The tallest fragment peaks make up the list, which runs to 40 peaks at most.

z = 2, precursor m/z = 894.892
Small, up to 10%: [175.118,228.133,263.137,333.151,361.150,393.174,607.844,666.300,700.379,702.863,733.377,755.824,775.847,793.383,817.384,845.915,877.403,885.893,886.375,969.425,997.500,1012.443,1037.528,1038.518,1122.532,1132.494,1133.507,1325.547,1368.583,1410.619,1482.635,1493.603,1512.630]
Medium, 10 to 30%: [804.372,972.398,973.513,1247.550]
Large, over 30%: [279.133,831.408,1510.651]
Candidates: {"GASYYNC(cam)RPGAQANPY": "good, 90%"}
PTMs: carbamidomethylation on C7
Calculated monoisotopic mass: 1787.7686 Da
Share of listed intensity explained: 45%
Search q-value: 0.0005
What each peak is: 279.133 (y2) | 1510.651 (b14) | 972.398 (b8) | 1247.550 (y11) | 1325.547 (b12) | 1493.603 (b14-NH3) | 1133.507 (y10) | 1410.619 (y12) | 817.384 (y8) | 755.824 (b14^2) | 885.893 (precursor-H2O^2) | 361.150 (b4-H2O) | 886.375 (precursor-NH3^2) | 393.174 (y3)

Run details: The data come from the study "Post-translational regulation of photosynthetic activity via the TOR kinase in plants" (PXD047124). The sample derives from Nicotiana benthamiana. Recorded for this sample: material: leaf. enzyme=trypsin. Run on Q Exactive, fragmented with HCD.